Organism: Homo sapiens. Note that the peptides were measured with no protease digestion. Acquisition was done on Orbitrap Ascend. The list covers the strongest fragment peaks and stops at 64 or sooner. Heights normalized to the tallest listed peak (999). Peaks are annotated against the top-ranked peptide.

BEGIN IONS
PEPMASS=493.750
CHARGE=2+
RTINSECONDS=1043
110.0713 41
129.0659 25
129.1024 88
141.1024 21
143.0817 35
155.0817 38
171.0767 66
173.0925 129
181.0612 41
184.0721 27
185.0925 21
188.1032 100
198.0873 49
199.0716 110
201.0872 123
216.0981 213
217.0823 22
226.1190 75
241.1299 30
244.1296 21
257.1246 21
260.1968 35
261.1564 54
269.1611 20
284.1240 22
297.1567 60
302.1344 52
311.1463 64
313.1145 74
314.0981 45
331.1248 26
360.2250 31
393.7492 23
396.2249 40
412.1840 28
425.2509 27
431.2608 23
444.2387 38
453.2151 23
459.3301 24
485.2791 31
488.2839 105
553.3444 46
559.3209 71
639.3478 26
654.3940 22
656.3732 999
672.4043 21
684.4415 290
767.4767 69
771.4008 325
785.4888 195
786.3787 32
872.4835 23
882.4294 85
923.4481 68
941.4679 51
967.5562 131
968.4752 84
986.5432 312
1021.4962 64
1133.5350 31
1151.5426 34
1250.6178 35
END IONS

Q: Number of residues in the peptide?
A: Its length is 10 residues.

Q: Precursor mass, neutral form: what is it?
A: From (m/z − 1.00728) × 2 we get 985.485 Da.

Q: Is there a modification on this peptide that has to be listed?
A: No reportable modification.

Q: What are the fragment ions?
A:
y7+: 656.3732
y8+: 771.4008
b2+: 216.0981
b2-NH3+: 199.0716
y5+: 488.2839
a2+: 188.1032
y1-H2O+: 129.1024
internal-PAG: 226.1190
b3-H2O+: 313.1145
y6+: 559.3209
internal-PAGA: 297.1567
y2+: 261.1564
b2-H2O+: 198.0873
b3-NH3+: 314.0981
internal-PAGAV: 396.2249
y3+: 360.2250
y7-NH3+: 639.3478
b3+: 331.1248
internal-AG: 129.0659
y4+: 431.2608
internal-DPA: 284.1240
internal-TD: 217.0823
y2-NH3+: 244.1296

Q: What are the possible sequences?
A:
1. NTDPAGAVNK (99%)
Further peaks fit a co-eluting peptide: AETPQAKKI (2+, m/z 493.29): b2+ 201.0872, y2+ 260.1968, b3+ 302.1344, y4+ 459.3301, y6+ 684.4415, y7+ 785.4888